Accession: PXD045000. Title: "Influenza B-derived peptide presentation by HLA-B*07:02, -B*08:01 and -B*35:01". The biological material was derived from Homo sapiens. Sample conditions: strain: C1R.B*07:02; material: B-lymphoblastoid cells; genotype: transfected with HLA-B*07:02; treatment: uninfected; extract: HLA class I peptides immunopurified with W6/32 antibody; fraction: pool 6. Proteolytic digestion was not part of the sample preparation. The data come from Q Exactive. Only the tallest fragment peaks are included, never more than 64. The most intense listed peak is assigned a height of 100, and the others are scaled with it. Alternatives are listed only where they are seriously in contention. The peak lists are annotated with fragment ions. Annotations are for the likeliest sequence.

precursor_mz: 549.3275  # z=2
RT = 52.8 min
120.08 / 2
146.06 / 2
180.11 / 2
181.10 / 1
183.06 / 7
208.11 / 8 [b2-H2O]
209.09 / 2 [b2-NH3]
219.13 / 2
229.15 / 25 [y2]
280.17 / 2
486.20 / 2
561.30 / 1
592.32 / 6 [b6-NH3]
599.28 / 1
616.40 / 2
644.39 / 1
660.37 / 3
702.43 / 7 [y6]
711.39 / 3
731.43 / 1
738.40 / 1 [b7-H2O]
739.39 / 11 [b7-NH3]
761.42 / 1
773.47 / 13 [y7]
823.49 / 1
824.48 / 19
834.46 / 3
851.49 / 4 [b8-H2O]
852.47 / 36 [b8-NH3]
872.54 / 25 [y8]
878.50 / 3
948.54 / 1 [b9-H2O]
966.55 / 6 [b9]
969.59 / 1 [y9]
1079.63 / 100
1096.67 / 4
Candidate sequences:
1. QPVAGRFLPL - very high
PTMs: none
Monoisotopic mass: 1096.6393 Da
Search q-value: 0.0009
Observed mass: 1096.640 Da